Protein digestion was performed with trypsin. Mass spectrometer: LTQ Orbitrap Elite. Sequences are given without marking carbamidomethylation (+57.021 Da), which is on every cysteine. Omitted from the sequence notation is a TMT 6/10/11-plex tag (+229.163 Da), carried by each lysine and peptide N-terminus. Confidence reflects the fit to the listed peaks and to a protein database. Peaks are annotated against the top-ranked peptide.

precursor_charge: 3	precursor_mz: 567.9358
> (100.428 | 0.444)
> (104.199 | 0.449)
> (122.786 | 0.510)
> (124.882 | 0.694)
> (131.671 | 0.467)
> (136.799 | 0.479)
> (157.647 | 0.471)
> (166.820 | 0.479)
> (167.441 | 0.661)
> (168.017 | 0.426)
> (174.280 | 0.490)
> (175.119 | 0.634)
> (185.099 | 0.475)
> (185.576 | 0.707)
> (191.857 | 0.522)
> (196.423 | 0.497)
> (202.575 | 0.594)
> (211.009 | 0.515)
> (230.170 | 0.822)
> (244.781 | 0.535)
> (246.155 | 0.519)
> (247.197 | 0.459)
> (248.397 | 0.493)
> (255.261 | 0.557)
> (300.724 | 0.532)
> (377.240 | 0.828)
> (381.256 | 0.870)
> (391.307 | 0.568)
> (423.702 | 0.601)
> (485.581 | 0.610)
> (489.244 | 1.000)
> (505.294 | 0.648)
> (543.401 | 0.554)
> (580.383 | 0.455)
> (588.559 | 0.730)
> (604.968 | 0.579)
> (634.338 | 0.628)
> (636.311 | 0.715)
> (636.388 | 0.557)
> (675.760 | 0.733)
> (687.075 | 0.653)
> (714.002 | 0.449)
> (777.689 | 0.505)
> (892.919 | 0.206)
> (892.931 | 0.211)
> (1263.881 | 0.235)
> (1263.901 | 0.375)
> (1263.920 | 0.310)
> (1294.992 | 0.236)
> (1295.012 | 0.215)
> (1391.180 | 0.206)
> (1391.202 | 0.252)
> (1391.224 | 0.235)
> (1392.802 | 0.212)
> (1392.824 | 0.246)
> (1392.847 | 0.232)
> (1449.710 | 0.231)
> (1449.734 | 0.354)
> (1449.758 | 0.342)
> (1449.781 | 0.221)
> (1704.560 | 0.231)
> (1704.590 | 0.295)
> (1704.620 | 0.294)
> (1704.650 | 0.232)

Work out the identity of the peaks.
175.119 [y1 +R] | 246.155 [y2 +A] | 489.244 [y4 +EN] | 636.311 [y5 +F] | 377.240 [b1 +F] | 505.294 [b2 +Q] | 634.338 [b3 +E] | 230.170 [intact tag]

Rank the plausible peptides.
FQETSDEFENAR
P(correct): 99%